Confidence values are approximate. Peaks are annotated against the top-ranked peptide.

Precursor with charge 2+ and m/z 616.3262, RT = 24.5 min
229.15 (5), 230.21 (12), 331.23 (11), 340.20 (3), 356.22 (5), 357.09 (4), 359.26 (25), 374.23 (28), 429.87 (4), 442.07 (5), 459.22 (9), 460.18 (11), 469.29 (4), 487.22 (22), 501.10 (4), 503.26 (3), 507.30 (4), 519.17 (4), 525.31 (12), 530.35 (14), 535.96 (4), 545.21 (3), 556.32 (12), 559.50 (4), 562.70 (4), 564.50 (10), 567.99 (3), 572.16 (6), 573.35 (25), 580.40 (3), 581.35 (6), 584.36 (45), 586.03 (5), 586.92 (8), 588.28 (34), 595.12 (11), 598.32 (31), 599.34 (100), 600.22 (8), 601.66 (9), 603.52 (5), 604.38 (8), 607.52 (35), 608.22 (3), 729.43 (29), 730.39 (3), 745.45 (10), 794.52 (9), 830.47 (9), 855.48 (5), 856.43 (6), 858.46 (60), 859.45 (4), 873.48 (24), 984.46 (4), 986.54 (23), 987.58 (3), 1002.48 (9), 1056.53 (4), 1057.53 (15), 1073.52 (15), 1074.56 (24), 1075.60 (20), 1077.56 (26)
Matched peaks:
mz,ion
374.23,y3 +QAR
503.26,y4 +E
745.45,y6 +EL
873.48,y7 +Q
359.26,b1 +[+229.1629]-E
487.22,b2 +Q
729.43,b4 +EL
858.46,b5 +E
986.54,b6 +Q
1057.53,b7 +A
229.15,y2-NH3
356.22,y3-H2O
855.48,y7-H2O
856.43,y7-NH3
469.29,b2-H2O
598.32,b3-H2O
599.34,b3-NH3
331.23,a1
459.22,a2
588.28,a3
830.47,a5
607.52,parent-H2O 2+
600.22,b3-NH3 M+1
730.39,b4 M+1
859.45,b5 M+1
987.58,b6 M+1
Proposed peptides: {"[+229.1629]-EQELEQAR": "very strong, 99%"}
Chemical formula: C48[13C]4H87N14[15N]O19
Bonds covered: 6 of 7
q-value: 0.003
Protein: Rootletin (CROCC, Q5TZA2)
Position in protein: 847-854

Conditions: Organism(s): Homo sapiens. Recorded for this sample: fraction: 2. Proteins were digested with trypsin. Instrument: Orbitrap Fusion Lumos; fragmentation: CID. The fragment scans are low resolution (about ±0.5 m/z).